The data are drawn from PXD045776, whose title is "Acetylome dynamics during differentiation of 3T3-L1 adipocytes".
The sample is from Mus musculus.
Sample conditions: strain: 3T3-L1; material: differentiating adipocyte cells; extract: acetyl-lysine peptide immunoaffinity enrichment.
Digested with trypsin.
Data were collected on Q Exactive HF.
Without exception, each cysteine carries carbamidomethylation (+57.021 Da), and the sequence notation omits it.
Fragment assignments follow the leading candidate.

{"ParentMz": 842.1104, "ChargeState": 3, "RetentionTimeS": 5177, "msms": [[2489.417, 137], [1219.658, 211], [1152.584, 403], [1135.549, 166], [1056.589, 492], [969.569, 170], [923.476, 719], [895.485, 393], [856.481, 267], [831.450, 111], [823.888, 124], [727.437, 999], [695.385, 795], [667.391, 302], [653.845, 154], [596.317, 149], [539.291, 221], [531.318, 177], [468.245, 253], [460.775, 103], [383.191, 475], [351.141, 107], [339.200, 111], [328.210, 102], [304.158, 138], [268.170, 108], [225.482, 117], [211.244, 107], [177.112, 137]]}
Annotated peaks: y5 at 531.32, y7 at 727.44, y8 at 856.48, y9 at 969.57, y10 at 1056.59, y11 at 1219.66, b5 at 539.29, b6 at 596.32, b7 at 695.39, b9 at 923.48, b11 at 1135.55, a7 at 667.39, a9 at 895.49, internal PDK[+42.0106] at 383.19, internal PVAAE at 468.25
First choice: LGRPDGVPMPDK[+42.0106]YSLEPVAAELK [99%]
Mods: acetylation on K12; Elemental formula: C113H182N28O35S; Calculated monoisotopic mass: 2523.3043 Da; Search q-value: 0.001; Organism: Mus musculus; Precursor neutral mass: 2523.309 Da; Residues the ladder does not order: L1-D5, P8-M9, P10-D11, P17-V18, A19-K23